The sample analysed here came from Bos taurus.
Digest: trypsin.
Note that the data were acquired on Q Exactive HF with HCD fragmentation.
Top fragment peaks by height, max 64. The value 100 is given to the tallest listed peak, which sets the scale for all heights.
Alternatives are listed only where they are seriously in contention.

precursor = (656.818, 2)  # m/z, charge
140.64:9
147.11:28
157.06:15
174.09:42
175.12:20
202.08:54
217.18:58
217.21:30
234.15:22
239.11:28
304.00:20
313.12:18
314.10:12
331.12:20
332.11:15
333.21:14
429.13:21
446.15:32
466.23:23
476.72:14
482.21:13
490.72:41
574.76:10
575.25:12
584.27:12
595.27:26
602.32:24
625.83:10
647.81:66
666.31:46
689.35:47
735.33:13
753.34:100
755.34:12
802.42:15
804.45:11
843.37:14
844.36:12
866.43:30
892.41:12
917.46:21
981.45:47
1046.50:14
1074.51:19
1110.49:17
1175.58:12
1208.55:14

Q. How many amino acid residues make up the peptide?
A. Residue count: 11.

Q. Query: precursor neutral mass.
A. (m/z − 1.00728) × 2 = 1311.621 Da.

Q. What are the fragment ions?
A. 147.11: y1 | 234.15: y2 | 239.11: b2 | 333.21: y3 | 482.21: b8-NH3 2+ | 490.72: b8 2+ | 574.76: b10-H2O 2+ | 575.25: b10-NH3 2+ | 647.81: parent-H2O 2+ | 843.37: b7 | 1074.51: y9 | 1175.58: y10

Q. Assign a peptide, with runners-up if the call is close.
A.
1. HTEQAEFHVSK (prob. 0.99)
Probably mixed in: NSEDLSAETM[Oxidation]AK, 2+, precursor 656.29. Ions: 202.08: b2 | 331.12: b3 | 446.15: b4 | 466.23: y4 | 595.27: y5 | 753.34: y7 | 866.43: y8 | 981.45: y9